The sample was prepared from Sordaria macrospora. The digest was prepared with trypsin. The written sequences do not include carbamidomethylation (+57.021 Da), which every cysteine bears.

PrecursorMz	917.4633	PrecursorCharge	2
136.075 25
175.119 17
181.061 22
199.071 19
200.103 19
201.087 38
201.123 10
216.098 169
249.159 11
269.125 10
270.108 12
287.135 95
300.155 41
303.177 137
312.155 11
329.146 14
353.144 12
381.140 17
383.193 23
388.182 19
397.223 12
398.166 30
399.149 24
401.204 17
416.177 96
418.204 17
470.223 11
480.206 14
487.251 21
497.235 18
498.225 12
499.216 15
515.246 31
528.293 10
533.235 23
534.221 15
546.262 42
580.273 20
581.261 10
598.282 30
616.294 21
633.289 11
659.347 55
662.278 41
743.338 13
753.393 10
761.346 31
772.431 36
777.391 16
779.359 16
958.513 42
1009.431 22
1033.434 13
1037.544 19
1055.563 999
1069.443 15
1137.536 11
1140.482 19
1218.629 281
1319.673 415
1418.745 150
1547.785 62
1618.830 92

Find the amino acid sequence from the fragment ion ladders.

A precursor at m/z 917.4633 with charge 2+ means a neutral mass of 1832.912 Da.

Reading from the C-terminal end, the y series starts at water plus a proton (19.018):
y1 175.119: +156.101 = R
y? 303.177: +128.058 = tentatively Q, or A + G, order unknown
y? 418.204: +115.027 = D
y? 546.262: +128.058 = Q
y? 659.347: +113.085 = L/I
y? 772.431: +113.084 = L/I
y? 958.513: +186.082 = W
y? 1055.563: +97.050 = P
y? 1218.629: +163.066 = Y
y? 1319.673: +101.044 = T
y? 1418.745: +99.072 = V
y? 1547.785: +129.040 = E
y? 1618.830: +71.045 = A
Last y ion to whole peptide (MH+): 215.09 = tentatively N + T, or Q + S, order unknown

b ladder from the N-terminus, baseline proton = 1.007:
b2 216.098: +215.091 = tentatively N + T, or Q + S, order unknown
b3 287.135: +71.037 = A
b4 416.177: +129.042 = E
b5 515.246: +99.069 = V
b6 616.294: +101.048 = T
b7 779.359: +163.065 = Y

The steps fix [gap 215.091]AEVTYPWLLQD[gap 128.058]R, where a mass stands for residues that they leave open. Read L as L or I.

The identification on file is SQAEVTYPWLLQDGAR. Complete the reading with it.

215.091 Da is SQ, whose residues add up to 215.091.
128.058 Da is GA, whose residues add up to 128.059.
Its calculated mass is 1832.906 Da, and the precursor gives 1832.912.

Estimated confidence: very strong
Identified fragments:
1055.563: y9
1319.673: y11
1218.629: y10
216.098: b2
1418.745: y12
303.177: y3
416.177: b4
287.135: b3
1618.830: y14
1547.785: y13
659.347: y6
958.513: y8
546.262: y5
300.155: internal AEV
201.087: internal AE
772.431: y7
761.346: b7-H2O
515.246: b5
598.282: b6-H2O
398.166: b4-H2O
136.075: imm(Y)
399.149: b4-NH3
487.251: a5
616.294: b6
199.071: b2-NH3
388.182: a4
1037.544: y9-H2O
200.103: internal QA
497.235: b5-H2O
175.119: y1
418.204: y4
401.204: internal AEVT
779.359: b7
329.146: internal QAE
270.108: b3-NH3
397.223: internal PWL
498.225: b5-NH3
269.125: b3-H2O
201.123: internal VT
753.393: internal PWLLQD